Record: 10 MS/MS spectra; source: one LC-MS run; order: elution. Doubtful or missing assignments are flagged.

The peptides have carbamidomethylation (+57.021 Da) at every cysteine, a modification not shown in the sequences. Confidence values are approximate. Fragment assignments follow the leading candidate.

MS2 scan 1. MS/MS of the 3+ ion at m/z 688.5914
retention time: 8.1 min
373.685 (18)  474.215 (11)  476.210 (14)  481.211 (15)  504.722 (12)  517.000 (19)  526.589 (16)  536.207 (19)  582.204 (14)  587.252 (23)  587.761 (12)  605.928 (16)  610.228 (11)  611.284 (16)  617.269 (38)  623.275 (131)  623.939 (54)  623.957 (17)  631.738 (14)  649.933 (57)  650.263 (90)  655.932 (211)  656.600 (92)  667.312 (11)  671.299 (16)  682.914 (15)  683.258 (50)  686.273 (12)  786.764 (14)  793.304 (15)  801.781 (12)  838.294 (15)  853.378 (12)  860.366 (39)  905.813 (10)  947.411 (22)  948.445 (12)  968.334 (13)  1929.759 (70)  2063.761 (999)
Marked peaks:
- y(9)++, 474.215
- y(11)++, 587.252
- y(5)-H2O+, 611.284
- prec-H3PO4+++, 655.932
- prec-NH3+++, 682.914
- b(14)++, 786.764
- y(8)+, 860.366
- y(16)++, 905.813
- y(9)+, 947.411
- prec+, 2063.761
First choice: RPES[+79.9663]SSS[+79.9663]PESSSGHTEDK, 25%; or RPESS[+79.9663]SS[+79.9663]PESSSGHTEDK, 25%; or RPESSS[+79.9663]S[+79.9663]PESSSGHTEDK, 25%; or RPES[+79.9663]SS[+79.9663]SPESSSGHTEDK, 5%; or another sequence or form, 20%
Precursor neutral mass: 2062.752 Da

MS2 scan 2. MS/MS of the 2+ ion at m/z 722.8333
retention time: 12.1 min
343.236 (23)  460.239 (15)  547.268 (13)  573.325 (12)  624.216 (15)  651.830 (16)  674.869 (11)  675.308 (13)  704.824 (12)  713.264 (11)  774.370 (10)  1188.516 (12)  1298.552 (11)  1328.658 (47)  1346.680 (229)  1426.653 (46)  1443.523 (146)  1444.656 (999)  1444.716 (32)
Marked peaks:
- y(3)+, 343.236
- b(4)+, 460.239
- b(5)+, 547.268
- y(5)+, 573.325
- b(8)-H3PO4+, 774.370
- b(12)+, 1298.552
- prec+, 1444.656
First choice: KETTSGTS[+79.9663]TEPVK, 50%; or KETTSGT[+79.9663]STEPVK, 25%; or KETTS[+79.9663]GTSTEPVK, 10%; or another sequence or form, 15%
Protein: Cyclin-dependent kinase 12 (CDK12, Q9NYV4)
Precursor neutral mass: 1443.652 Da

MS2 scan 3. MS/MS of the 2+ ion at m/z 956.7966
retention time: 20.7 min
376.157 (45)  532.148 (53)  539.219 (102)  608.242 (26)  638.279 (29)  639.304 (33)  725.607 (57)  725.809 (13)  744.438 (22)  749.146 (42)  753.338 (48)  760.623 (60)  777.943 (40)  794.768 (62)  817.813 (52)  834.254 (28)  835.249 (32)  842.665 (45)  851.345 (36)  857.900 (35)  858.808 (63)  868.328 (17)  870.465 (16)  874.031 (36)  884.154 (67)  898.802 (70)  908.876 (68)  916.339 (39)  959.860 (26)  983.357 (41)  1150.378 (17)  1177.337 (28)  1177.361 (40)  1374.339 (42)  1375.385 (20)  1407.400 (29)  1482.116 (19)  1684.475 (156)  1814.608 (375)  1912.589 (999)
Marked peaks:
- b(3)+, 376.157
- b(4)+, 539.219
- b(5)-H3PO4+, 608.242
- y(5)+, 638.279
- y(7)+, 868.328
- y(8)+, 983.357
- y(9)+, 1150.378
- b(10)-H3PO4+, 1177.337
- b(12)-H3PO4+, 1407.400
- y(13)+, 1684.475
- prec+, 1912.589
First choice: VEM[+15.9949]YS[+79.9663]GS[+79.9663]DDDDDFNK, 95%
Error: -0.4 ppm
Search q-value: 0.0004
Protein: Eukaryotic translation initiation factor 5B (EIF5B, O60841)
Precursor neutral mass: 1911.579 Da

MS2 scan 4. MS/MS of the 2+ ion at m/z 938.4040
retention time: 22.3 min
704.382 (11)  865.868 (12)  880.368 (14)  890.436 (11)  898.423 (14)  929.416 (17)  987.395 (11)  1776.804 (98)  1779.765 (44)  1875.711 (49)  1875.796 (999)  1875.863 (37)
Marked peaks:
- y(6)+, 704.382
- b(10)-H3PO4+, 987.395
- prec+, 1875.796
First choice: RSSDTS[+79.9663]GNEASEIESVK, 15%; or RSS[+79.9663]DTSGNEASEIESVK, 15%; or RS[+79.9663]SDTSGNEASEIESVK, 10%; or RSSDTSGNEAS[+79.9663]EIESVK, 10%; or another sequence or form, 50%
Precursor neutral mass: 1874.793 Da

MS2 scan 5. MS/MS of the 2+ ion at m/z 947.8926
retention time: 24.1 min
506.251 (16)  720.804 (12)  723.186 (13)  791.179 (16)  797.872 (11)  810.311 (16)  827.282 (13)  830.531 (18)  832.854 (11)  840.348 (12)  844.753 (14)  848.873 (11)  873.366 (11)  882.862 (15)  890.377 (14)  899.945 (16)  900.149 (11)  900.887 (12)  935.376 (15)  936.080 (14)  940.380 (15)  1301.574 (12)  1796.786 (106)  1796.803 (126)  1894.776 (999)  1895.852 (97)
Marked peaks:
- y(4)+, 506.251
- y(14)-H3PO4++, 797.872
- y(15)-H2O++, 873.366
- y(11)+, 1301.574
- prec+, 1894.776
First choice: MADFESGS[+79.9663]IKNEEETK, 30%; or MADFES[+79.9663]GSIKNEEETK, 25%; or MADFESGSIKNEEET[+79.9663]K, 5%; or another sequence or form, 40%
Precursor neutral mass: 1893.771 Da

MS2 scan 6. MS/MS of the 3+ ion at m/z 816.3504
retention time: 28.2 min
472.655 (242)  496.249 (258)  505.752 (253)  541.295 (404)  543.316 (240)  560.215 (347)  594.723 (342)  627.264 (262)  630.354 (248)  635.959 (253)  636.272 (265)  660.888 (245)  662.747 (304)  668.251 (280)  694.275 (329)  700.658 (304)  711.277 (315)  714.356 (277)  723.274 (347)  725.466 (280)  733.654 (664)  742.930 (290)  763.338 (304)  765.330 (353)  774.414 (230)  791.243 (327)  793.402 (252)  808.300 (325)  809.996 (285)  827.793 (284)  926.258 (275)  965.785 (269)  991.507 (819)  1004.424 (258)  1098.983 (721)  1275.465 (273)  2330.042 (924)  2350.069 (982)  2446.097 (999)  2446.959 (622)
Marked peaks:
- y(9)++, 496.249
- y(5)+, 543.316
- y(6)+, 630.354
- b(11)-H3PO4++, 636.272
- y(7)+, 793.402
- y(9)+, 991.507
- b(8)+, 1004.424
- y(19)++, 1098.983
First choice: YSPTS[+79.9663]PKYS[+79.9663]PTSPTYSPTTPK, 30%; or YSPTS[+79.9663]PKYSPTS[+79.9663]PTYSPTTPK, 15%; or YSPTS[+79.9663]PKYSPT[+79.9663]SPTYSPTTPK, 10%; or YSPTSPKYS[+79.9663]PTS[+79.9663]PTYSPTTPK, 5%; or another sequence or form, 40%
Precursor neutral mass: 2446.029 Da

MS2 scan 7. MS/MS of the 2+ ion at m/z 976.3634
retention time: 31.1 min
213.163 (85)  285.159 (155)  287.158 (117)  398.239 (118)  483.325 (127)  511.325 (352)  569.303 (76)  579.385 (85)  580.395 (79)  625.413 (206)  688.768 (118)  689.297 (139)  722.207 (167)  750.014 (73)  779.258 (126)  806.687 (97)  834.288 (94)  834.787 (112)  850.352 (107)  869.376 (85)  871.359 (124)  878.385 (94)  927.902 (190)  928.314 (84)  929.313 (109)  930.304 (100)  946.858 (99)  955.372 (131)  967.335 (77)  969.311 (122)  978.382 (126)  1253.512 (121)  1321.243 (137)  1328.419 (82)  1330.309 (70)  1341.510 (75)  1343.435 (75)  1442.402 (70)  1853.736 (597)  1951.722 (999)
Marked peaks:
- b(3)+, 285.159
- b(4)+, 398.239
- b(5)+, 511.325
- y(13)++, 834.288
- y(13)++ M+1, 834.787
- y(11)-H3PO4+, 1343.435
- prec+, 1951.722
First choice: GQVIIIS[+79.9663]DS[+79.9663]DDDDDER, 60%; or another sequence or form, 40%
Precursor neutral mass: 1950.712 Da

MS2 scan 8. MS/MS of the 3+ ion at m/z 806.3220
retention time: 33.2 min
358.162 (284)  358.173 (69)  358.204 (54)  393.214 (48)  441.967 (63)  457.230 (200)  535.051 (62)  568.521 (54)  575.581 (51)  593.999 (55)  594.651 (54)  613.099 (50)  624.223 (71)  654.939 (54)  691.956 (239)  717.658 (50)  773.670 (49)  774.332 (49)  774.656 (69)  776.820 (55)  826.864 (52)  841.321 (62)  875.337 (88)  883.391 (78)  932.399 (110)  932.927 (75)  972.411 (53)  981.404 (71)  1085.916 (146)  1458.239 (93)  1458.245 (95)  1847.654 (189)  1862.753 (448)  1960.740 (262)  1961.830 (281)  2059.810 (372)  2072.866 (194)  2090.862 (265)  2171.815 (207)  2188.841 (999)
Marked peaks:
- b(3)+, 358.162
- b(4)+, 457.230
- prec-H3PO4+++, 773.670
- y(14)-H3PO4++, 875.337
- y(17)-H2O++, 1085.916
- y(14)+, 1847.654
- y(15)-H3PO4+, 1862.753
- y(15)+, 1960.740
- y(16)-H3PO4+, 1961.830
- y(16)+, 2059.810
- y(17)-H3PO4+, 2090.862
- y(17)-NH3+, 2171.815
- y(17)+, 2188.841
First choice: DIEVLSEDTDY[+79.9663]EEDEVT[+79.9663]KK, 25%; or DIEVLS[+79.9663]EDTDYEEDEVT[+79.9663]KK, 10%; or DIEVLSEDT[+79.9663]DYEEDEVT[+79.9663]KK, 10%; or DIEVLSEDT[+79.9663]DY[+79.9663]EEDEVTKK, 5%; or another sequence or form, 50%
Precursor neutral mass: 2415.944 Da

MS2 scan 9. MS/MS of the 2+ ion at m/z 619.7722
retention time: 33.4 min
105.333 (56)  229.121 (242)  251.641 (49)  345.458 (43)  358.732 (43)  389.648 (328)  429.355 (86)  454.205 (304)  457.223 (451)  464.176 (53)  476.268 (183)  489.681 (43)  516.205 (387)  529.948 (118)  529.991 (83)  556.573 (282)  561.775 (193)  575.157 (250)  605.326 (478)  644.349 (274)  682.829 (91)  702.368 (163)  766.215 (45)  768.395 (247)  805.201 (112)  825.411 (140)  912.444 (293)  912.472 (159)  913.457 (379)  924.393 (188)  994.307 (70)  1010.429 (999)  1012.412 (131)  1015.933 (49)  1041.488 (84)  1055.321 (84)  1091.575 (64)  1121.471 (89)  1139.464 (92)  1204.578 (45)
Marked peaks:
- b(2)+, 229.121
- y(5)-H3PO4+, 605.326
- y(6)-H3PO4+, 768.395
- y(7)-H3PO4+, 825.411
- y(8)-H3PO4+, 912.444
- y(8)+, 1010.429
- y(9)-H3PO4+, 1041.488
- y(9)-H2O+, 1121.471
- y(9)+, 1139.464
First choice: VESGYFS[+79.9663]LEK, 90%
Error: +2.5 ppm
Protein: Myosin phosphatase Rho-interacting protein (MPRIP, Q6WCQ1)
Precursor neutral mass: 1237.530 Da

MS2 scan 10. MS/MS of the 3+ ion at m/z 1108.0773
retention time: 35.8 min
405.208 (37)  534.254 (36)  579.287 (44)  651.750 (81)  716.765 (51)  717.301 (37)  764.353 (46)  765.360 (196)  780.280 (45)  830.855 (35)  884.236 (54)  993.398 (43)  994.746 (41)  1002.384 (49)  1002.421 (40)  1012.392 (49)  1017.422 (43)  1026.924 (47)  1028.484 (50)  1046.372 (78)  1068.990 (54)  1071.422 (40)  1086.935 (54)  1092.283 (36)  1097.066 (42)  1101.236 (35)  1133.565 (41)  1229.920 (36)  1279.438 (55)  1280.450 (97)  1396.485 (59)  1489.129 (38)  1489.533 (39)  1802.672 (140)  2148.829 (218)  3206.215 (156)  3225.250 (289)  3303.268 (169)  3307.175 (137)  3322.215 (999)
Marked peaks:
- y(4)+, 405.208
- y(5)+, 534.254
- b(6)+, 579.287
- y(11)++, 651.750
- y(7)+, 764.353
- b(7)+, 765.360
- y(9)+, 1046.372
- y(21)++, 1279.438
- y(24)++, 1489.533
- y(15)+, 1802.672
- b(18)+, 2148.829
First choice: STGVSFWTQDS[+79.9663]DENEQEQQS[+79.9663]DTEEGSNK, 60%; or STGVSFWT[+79.9663]QDSDENEQEQQS[+79.9663]DTEEGSNK, 25%; or another sequence or form, 15%
Protein: Protein phosphatase 1 regulatory subunit 12A (PPP1R12A, O14974)
Precursor neutral mass: 3321.210 Da

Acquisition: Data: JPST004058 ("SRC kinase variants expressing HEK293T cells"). This sample is of Homo sapiens origin. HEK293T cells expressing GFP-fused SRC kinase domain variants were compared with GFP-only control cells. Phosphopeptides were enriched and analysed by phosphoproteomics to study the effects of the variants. Sample conditions: strain: HEK293T; material: cell lysate; extract: TiO2 phosphopeptide enrichment. The digestion used trypsin.